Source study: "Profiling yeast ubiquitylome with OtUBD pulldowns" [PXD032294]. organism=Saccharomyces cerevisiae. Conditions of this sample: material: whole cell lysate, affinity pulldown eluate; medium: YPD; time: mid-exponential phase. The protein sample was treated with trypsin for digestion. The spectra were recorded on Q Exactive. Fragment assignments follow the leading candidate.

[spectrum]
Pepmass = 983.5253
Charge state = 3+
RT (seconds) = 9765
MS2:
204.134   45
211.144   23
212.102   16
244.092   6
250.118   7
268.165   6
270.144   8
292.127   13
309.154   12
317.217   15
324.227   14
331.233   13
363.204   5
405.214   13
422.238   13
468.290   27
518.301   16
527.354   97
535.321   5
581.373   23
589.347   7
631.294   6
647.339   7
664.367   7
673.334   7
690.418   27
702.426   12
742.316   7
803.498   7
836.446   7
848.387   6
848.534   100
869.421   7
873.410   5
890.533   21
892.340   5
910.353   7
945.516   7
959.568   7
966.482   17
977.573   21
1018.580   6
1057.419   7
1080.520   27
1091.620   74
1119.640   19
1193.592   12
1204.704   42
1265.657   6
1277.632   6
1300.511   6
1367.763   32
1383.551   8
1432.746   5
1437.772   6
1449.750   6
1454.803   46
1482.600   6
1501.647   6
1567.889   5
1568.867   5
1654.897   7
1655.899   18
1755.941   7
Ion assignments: y3+ +AIK at 331.233; y4+ +H at 468.290; y5+ +L at 581.373; y8+ +PAV at 848.534; y9+ +E at 977.573; y10+ +N at 1091.620; y11+ +L at 1204.704; y12+ +Y at 1367.763; y13+ +S at 1454.803; y14+ +L at 1567.889; y15+ +S at 1654.897; y16+ +T at 1755.941; b2+ +NP at 212.102; b3+ +P at 309.154; b4+ +I at 422.238; b5+ +L at 535.321; b6+ +E at 664.367; b8+ +AT at 836.446; b10+ +ED at 1080.520; b11+ +L at 1193.592; y9-H2O+ at 959.568; y13-NH3+ at 1437.772; b3-NH3+ at 292.127; b4-NH3+ at 405.214; b5-NH3+ at 518.301; b6-NH3+ at 647.339; b12-NH3+ at 1277.632; internal-PI at 211.144; internal-NE at 244.092; internal-PAV at 268.165; internal-PIL at 324.227; internal-PAVLHA at 589.347
Candidate: NPPILEATEDLTSLSYLNEPAVLHAIK (very strong, 99%)
Modifications: none; Calculated monoisotopic mass: 2947.5543 Da; Mass error: -0.1 ppm; Protein match: Myosin-2 (MYO2, P19524); Residues: 65-91; Measured neutral mass: 2947.554 Da